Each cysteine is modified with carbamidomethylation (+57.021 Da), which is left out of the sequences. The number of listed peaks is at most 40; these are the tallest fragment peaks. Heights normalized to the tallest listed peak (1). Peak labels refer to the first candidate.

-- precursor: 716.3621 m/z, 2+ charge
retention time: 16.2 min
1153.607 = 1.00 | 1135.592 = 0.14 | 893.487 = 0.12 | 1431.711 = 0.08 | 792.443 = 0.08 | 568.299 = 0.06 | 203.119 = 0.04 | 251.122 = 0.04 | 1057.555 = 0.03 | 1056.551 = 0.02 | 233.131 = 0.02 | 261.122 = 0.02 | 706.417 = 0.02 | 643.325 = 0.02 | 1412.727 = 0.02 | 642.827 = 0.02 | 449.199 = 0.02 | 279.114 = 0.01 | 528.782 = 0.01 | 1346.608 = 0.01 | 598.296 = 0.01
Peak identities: a2 = 251.12 | internal-PY = 261.12 | b2 = 279.11 | internal-PYTS = 449.20 | y10++ = 528.78 | y11-H2O++ = 568.30 | y12++ = 642.83 | y12++ isotope = 643.33 | y8 = 792.44 | y9 = 893.49 | y10 = 1056.55 | y10 isotope = 1057.56 | y11-H2O = 1135.59 | y11 = 1153.61 | prec = 1431.71
Proposed sequence: FMPYTSGSVTTIK
Est. probability: 90%
Calculated mass: 1430.7116 Da | Error: -1.3 ppm | Matched intensity: 93% | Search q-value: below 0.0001 | Source protein: Glucan endo-1,3-beta-D-glucosidase (Amuc_0724, B2UQ26) | Organism: Akkermansia muciniphila | Precursor neutral mass: 1430.710 Da

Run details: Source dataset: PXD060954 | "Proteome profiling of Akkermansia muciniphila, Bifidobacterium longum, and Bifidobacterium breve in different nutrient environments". This one is from Akkermansia muciniphila ATCC BAA-835. Recorded for this sample: strain: ATCC BAA-835; treatment: monoculture; medium: BHI base medium; material: cell pellet; time: 24 h. Proteins were cut into peptides with trypsin. Analysis was carried out on timsTOF Pro.